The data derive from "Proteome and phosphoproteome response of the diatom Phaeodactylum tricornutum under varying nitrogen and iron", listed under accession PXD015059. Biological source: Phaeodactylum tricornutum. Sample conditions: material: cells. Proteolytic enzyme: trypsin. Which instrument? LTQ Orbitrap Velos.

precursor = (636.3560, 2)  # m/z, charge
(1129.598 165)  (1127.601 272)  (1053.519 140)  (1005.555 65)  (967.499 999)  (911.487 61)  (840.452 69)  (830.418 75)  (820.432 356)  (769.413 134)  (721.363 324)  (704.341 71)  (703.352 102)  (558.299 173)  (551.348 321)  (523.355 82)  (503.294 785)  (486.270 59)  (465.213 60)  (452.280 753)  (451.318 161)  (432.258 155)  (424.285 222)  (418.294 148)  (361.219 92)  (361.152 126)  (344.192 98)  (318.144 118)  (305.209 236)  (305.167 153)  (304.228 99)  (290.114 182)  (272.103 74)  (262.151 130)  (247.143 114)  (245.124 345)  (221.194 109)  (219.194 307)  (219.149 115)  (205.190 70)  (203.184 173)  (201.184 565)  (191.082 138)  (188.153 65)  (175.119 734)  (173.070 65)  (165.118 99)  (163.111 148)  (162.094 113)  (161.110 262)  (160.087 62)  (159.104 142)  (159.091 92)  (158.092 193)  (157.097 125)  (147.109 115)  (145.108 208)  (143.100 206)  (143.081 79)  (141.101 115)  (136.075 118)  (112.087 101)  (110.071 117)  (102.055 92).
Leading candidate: [iTRAQ8plex]-FVW[Dioxidation]AAVSR
Confidence in the match: very likely, 90%
Modifications: an iTRAQ 8-plex tag on the N-terminus and dioxidation on W3
Calculated mass: 1270.6977 Da
Precursor mass error: -0.2 ppm
Share of listed intensity explained: 47%
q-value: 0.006
Order not shown by the fragments: none
Identified fragments: 112.09: immonium R-NH3, 143.08: AA internal, 158.09: y1-NH3, 159.09: immonium W, 175.12: y1, 245.12: y2-NH3, 262.15: y2, 290.11: W[Dioxidation]A internal, 318.14: VW[Dioxidation] internal, 344.19: y3-NH3, 361.15: W[Dioxidation]AA internal, 361.22: y3, 424.29: a1, 432.26: y4, 452.28: b1, 486.27: y5-NH3, 503.29: y5, 523.36: a2, 551.35: b2, 703.35: y6-H2O, 704.34: y6-NH3, 721.36: y6, 769.41: b3, 820.43: y7, 840.45: b4, 911.49: b5